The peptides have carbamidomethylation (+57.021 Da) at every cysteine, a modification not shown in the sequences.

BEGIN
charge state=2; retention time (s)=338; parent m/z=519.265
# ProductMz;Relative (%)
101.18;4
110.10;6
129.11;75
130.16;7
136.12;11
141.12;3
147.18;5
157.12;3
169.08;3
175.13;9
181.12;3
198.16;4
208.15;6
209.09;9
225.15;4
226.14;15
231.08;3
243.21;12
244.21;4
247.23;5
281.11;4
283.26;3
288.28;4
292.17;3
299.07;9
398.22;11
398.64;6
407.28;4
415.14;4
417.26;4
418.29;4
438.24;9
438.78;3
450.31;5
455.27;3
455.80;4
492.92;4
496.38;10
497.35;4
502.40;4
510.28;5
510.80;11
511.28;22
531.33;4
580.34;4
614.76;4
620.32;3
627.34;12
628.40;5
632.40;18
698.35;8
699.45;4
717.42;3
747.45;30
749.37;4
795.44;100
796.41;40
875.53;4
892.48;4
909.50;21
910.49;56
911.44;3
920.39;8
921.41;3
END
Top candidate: KNPAMGYTR
Reliability: 99%
Also possible: none
Modifications: none
Explained intensity: 43%
Bond coverage: 6 of 8
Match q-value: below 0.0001
Protein: Uncharacterized protein (Nmar_0469, A9A179)
Taxon: Nitrosopumilus maritimus
Fragment annotation: {"a1": 101.18, "immonium Y": 136.12, "y1-H2O": 157.12, "y1": 175.13, "b2-H2O": 225.15, "b2-NH3": 226.14, "b2": 243.21, "y7(2+)": 398.22, "y8(2+)": 455.27, "y4": 496.38, "y4 iso1": 497.35, "precursor-H2O(2+)": 510.28, "y5": 627.34, "y5 iso1": 628.40, "y6": 698.35, "y6 iso1": 699.45, "y7": 795.44, "y7 iso1": 796.41, "y8-NH3": 892.48, "y8": 909.50}

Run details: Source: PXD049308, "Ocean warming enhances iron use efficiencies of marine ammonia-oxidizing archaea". The sample under study is from Nitrosopumilus maritimus SCM1. Recorded for this sample: strain: SCM1; material: whole cells; medium: trace metal clean medium with 1 mM ammonia. Digestion of the proteins employed trypsin. Measured on Orbitrap Fusion. Fragment m/z values are accurate only to about 0.5.